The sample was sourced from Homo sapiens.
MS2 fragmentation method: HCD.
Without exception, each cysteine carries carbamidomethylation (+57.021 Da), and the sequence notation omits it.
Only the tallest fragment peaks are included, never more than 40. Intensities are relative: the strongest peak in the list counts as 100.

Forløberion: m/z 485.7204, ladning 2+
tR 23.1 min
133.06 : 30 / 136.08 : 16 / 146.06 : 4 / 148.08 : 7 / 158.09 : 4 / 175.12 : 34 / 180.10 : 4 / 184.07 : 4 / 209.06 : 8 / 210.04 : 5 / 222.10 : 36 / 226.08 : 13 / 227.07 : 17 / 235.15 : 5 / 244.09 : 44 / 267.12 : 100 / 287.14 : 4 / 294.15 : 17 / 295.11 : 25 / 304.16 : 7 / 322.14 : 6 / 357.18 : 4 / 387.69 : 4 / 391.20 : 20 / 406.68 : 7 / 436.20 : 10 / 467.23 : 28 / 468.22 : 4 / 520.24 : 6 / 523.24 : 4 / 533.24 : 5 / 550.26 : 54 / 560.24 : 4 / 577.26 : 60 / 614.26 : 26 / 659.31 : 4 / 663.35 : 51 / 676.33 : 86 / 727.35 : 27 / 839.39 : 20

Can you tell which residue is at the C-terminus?
Arginine, R.

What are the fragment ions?
136.08 Y immonium, 158.09 y1-NH3, 175.12 y1, 267.12 a2, 287.14 y2-NH3, 295.11 b2, 304.16 y2, 391.20 y3, 520.24 y4, 560.24 y5-NH3, 577.26 y5, 659.31 y6-NH3, 676.33 y6, 839.39 y7

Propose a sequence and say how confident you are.
MYVGESER
Estimated probability: 0.99

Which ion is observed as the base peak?
m/z 267.12: a2, the first 2 residues (MY), charge 1+, minus CO.

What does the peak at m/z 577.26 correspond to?
The peak at m/z 577.26 belongs to y5, i.e. the last 5 residues (GESER), charge 1+.

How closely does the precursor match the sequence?
Error +3.8 ppm vs. calculated m/z 485.7186.